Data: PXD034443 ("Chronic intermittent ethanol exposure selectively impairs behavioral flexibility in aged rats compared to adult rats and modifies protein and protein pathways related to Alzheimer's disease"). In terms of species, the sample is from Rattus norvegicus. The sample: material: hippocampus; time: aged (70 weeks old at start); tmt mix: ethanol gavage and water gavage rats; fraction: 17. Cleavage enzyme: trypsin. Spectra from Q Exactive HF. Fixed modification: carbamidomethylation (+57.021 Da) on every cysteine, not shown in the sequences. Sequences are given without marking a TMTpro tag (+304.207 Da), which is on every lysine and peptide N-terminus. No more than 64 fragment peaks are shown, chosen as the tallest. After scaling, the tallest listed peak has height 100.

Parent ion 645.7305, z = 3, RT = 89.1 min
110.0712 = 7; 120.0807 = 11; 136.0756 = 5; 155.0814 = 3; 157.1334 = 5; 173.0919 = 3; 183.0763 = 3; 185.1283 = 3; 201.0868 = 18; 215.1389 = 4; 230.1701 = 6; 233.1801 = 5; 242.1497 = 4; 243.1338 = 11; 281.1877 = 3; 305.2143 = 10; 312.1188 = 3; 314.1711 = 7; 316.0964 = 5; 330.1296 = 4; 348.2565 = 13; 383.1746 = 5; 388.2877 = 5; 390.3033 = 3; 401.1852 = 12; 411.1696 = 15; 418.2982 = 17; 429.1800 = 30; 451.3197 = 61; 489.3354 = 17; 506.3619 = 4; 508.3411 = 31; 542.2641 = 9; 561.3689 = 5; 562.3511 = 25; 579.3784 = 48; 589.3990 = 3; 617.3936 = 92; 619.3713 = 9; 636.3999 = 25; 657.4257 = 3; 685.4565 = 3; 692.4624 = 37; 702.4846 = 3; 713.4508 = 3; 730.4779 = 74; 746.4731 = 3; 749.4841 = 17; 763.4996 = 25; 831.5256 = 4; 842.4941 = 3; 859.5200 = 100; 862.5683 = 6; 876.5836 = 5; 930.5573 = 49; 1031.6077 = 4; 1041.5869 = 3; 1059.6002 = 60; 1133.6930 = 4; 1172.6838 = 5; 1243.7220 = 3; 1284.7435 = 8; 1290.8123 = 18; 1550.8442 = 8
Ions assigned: 451.3197 (y1 +K), 579.3784 (y2 +Q), 692.4624 (y3 +L), 763.4996 (y4 +A), 876.5836 (y5 +L), 418.2982 (b1 +I), 489.3354 (b2 +A), 617.3936 (b3 +Q), 730.4779 (b4 +L), 859.5200 (b5 +E), 930.5573 (b6 +A), 1059.6002 (b7 +E), 1172.6838 (b8 +L), 1243.7220 (b9 +A), 561.3689 (y2-18), 562.3511 (y2-17), 746.4731 (y4-17), 713.4508 (b4-17), 842.4941 (b5-17), 1041.5869 (b7-18), 390.3033 (a1), 589.3990 (a3), 702.4846 (a4), 831.5256 (a5), 1031.6077 (a7), 157.1334 (internal-LA-28), 173.0919 (internal-EA-28), 183.0763 (internal-EA-18), 185.1283 (internal-LA), 201.0868 (internal-EA), 215.1389 (internal-LE-28), 242.1497 (internal-QL), 243.1338 (internal-LE), 312.1188 (internal-EAE-18), 314.1711 (internal-LEA), 330.1296 (internal-EAE), 305.2143 (tag ion)
Suggested sequence: IAQLEAELALQK
Match confidence: confident
Not ruled out: -
PTMs: only the fixed ones | Chemical formula: C75[13C]14H153N17[15N]4O25 | Precursor error: -0.0 ppm | Explained intensity: 73% | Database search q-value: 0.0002 | Organism: Rattus norvegicus | Residues the ladder does not order: none